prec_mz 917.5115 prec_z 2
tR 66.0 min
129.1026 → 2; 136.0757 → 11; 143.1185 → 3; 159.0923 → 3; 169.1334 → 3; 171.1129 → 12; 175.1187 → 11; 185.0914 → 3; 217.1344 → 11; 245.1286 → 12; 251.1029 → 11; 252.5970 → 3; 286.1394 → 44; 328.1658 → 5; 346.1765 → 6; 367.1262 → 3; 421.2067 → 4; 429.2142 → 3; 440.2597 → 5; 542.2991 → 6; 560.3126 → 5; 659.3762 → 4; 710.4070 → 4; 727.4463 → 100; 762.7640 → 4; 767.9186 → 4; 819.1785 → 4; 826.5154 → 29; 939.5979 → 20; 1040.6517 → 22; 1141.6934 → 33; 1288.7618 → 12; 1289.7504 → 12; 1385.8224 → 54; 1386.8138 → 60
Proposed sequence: VADYPFTTLVPSLGVVR (99%)
Modifications: none; Molecular formula: C86H136N20O24; Error: +2.6 ppm; Bonds covered: 10 of 16; Order not shown by the fragments: V1-A2, P11-V16
Fragment assignments:
ion	m/z
imm. Y	136.0757
a(2)	143.1185
b(2)	171.1129
y(1)	175.1187
int PS	185.0914
int PF-CO	217.1344
int PF	245.1286
b(3)	286.1394
int PFT-H2O	328.1658
int PFT	346.1765
int PFTTLV	659.3762
y(7)	727.4463
y(8)	826.5154
y(9)	939.5979
y(10)	1040.6517
y(11)	1141.6934
y(12)	1288.7618
y(13)	1385.8224
y(13) iso1	1386.8138

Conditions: The peptides come from proteins digested with trypsin. Acquisition: HCD on Q Exactive HF.